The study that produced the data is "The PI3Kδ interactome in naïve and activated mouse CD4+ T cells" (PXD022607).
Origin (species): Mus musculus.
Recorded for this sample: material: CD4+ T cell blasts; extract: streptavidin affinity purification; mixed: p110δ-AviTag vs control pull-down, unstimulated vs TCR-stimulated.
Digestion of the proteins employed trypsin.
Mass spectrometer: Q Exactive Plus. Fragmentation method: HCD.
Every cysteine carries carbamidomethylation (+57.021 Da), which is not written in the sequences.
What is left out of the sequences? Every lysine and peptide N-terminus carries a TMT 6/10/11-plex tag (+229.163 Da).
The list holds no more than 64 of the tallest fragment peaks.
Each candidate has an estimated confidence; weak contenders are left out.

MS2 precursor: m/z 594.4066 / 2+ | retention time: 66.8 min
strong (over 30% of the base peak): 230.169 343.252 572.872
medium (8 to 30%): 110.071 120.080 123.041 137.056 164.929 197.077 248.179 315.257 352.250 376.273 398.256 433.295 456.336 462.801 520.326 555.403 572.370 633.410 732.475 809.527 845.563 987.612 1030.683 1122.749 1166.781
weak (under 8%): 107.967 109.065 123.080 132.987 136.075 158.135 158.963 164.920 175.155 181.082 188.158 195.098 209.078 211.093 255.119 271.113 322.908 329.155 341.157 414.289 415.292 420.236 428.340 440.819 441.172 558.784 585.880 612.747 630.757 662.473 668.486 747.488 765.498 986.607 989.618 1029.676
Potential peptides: {"LLVLSGK": "75%", "ILVLSGK": "25%"}
The I/L forms fit the peaks equally well.
Peak identities, taking the likeliest candidate: 230.169 [whole tag], 315.257 [a1], 343.252 [b1], 376.273 [y1], 428.340 [a2], 433.295 [y2], 456.336 [b2], 520.326 [y3], 555.403 [b3], 633.410 [y4], 668.486 [b4], 732.475 [y5], 845.563 [y6]